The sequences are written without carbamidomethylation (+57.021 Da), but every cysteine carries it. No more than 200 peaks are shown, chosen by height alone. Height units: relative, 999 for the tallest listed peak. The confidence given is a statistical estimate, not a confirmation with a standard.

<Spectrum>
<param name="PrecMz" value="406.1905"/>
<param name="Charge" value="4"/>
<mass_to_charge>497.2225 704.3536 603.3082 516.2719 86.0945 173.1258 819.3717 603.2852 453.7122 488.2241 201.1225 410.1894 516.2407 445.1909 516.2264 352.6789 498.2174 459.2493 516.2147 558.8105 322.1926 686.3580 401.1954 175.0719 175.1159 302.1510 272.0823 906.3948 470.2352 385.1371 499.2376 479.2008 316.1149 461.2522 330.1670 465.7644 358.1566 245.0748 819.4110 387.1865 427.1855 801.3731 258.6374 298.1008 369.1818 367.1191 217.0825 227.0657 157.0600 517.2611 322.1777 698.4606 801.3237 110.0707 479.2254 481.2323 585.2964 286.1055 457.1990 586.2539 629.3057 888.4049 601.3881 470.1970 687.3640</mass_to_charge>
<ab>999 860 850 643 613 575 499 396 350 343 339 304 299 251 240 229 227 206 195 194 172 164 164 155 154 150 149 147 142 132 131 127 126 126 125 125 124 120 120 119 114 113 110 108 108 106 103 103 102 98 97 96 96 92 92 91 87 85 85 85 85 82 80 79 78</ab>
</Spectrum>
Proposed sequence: SLEDALSSDTSGHFR, 0.99
Chemical formula: C67H104N20O27 | Calculated monoisotopic mass: 1620.7380 Da | Precursor mass error: -3.1 ppm | Share of listed intensity explained: 73% | From protein: Annexin A6 (ANXA6, P08133) | Organism: Homo sapiens | Measured neutral mass: 1620.733 Da | Residues whose order the peaks leave open: S1-L2
Peak identities: 497.2225 (y9++); 704.3536 (y6); 603.3082 (y5); 516.2719 (y4); 86.0945 (immonium L/I); 173.1258 (a2); 819.3717 (y7); 453.7122 (y8++); 488.2241 (y9-H2O++); 201.1225 (b2); 410.1894 (y7++); 445.1909 (b4); 516.2264 (b5); 352.6789 (y6++); 498.2174 (b5-H2O); 459.2493 (y3); 322.1926 (y2); 175.0719 (int(SS)); 175.1159 (y1); 302.1510 (y5++); 906.3948 (y8); 499.2376 (y4-NH3); 316.1149 (int(EDA)); 330.1670 (b3); 245.0748 (int(ED)); 387.1865 (int(DALS)); 427.1855 (b4-H2O); 801.3731 (y7-H2O); 258.6374 (y4++); 298.1008 (int(EDA-H2O)); 217.0825 (int(DT)); 227.0657 (int(ED-H2O)); 157.0600 (int(SS-H2O)); 110.0707 (immonium H); 585.2964 (y5-H2O); 629.3057 (b6); 888.4049 (y8-H2O)

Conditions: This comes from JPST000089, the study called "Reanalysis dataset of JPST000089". Biological source: Homo sapiens. Peptides were identified with three search engines combined by a search-engine-independent score at 1% false discovery rate. Runs appear to be repeated analyses of one cell line without experimental groups. Sample conditions: strain: TIG-120; material: dermal fibroblast cells. Protease used: trypsin. Instrument | TripleTOF 5600.